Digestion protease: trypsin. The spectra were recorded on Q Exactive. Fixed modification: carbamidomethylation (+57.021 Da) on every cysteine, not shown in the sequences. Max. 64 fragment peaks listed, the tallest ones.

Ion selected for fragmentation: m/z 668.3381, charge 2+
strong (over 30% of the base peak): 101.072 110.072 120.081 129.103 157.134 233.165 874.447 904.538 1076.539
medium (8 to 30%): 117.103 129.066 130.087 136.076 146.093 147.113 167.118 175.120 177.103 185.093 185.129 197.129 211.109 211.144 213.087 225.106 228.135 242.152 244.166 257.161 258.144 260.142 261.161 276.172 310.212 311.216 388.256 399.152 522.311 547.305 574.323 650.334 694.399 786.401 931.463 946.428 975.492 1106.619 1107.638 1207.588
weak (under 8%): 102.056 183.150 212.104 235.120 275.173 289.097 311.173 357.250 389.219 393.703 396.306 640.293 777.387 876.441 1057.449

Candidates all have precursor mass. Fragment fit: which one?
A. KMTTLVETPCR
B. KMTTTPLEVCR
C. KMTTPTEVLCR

C, that is, KMTTPTEVLCR. Matches (b and y ions) = 6 for A, 6 for B and 8 for C.

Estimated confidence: 99%
Ions assigned:
immonium E	102.056
y1	175.120
b2	260.142
y4	547.305
y6	777.387
y7	874.447
y8	975.492
y9	1076.539
y10	1207.588